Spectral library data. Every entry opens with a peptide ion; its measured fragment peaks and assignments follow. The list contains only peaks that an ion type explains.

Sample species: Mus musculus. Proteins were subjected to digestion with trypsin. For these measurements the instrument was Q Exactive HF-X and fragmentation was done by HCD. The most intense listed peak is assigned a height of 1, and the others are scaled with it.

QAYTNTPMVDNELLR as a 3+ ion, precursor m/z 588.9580
136.08 0.74 = imm(Y); 175.12 0.68 = y1; 201.11 0.25 = int PM-CO; 216.10 0.19 = int TN; 229.10 0.27 = int PM;
288.20 0.18 = y2; 346.14 0.10 = b3-NH3; 363.17 0.12 = b3; 401.29 0.23 = y3; 443.20 0.09 = int PMVD;
447.19 0.11 = b4-NH3; 543.79 0.17 = y9^2+; 644.38 0.54 = y5; 661.29 0.31 = b6-H2O; 662.28 0.26 = b6-NH3;
679.31 0.23 = b6; 759.40 1.00 = y6; 841.44 0.10 = y7-NH3; 858.47 0.89 = y7; 989.51 0.38 = y8;
1086.56 0.38 = y9
ID confidence: 0.99

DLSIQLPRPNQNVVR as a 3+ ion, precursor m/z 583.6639
175.12 0.29 = y1; 201.12 1.00 = a2; 229.12 0.24 = b2; 298.14 0.18 = b3-H2O; 316.15 0.11 = b3;
329.18 0.07 = int SIQ; 411.22 0.05 = b4-H2O; 540.31 0.33 = y9^2+; 596.85 0.24 = y10^2+; 652.37 0.10 = b6-H2O;
660.88 0.56 = y11^2+; 717.42 0.26 = y12^2+; 760.94 0.90 = y13^2+; 826.45 0.07 = y7; 1062.58 0.06 = y9-NH3
ID confidence: 0.99